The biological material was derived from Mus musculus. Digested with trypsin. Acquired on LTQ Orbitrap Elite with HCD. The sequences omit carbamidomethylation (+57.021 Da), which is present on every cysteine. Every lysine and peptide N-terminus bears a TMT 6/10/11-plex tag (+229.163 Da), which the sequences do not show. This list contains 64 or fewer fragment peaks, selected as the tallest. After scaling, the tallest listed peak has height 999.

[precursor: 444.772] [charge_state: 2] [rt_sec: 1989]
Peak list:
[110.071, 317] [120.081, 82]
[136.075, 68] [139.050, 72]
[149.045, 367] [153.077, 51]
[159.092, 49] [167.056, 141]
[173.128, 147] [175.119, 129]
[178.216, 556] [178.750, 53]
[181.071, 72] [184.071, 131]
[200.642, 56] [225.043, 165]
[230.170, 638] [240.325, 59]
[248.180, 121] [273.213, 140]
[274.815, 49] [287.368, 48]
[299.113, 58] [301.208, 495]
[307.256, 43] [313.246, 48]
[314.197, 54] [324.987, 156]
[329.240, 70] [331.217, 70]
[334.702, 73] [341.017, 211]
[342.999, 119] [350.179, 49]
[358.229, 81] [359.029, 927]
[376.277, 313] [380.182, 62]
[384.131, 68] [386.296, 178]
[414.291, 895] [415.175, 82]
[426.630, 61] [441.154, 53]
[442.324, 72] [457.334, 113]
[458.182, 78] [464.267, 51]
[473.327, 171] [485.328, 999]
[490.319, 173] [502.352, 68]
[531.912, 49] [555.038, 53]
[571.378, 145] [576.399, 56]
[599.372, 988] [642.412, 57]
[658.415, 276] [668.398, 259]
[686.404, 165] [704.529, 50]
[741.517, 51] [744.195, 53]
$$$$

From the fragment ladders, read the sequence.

The neutral mass calculated from the precursor m/z 444.772 and charge 2+ is 887.529 Da.

b ladder, starting at 1.007 for a proton, read from the N-terminus:
b1 301.208: +300.201 = A with the terminal +229.16
b2 414.291: +113.083 = L/I
b3 485.328: +71.037 = A
b4 599.372: +114.044 = N
b5 686.404: +87.032 = S
From the final b ion to the full peptide (MH+, water subtracted): 184.12 = a gap that may be A + L/I (this step gives no order)

The steps fix ALANS[gap 184.12], where a mass stands for residues that they leave open. L stands for leucine or isoleucine, which have the same mass.

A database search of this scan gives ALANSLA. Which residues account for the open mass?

184.12 Da is LA, whose residues add up to 184.121.
Whole peptide: calculated 887.528 Da, measured 887.529.

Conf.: 0.85
Fragment ions:
230.170 tag ion
273.213 a1
301.208 b1
386.296 a2
414.291 b2
457.334 a3
485.328 b3
571.378 a4
599.372 b4
668.398 b5-H2O
686.404 b5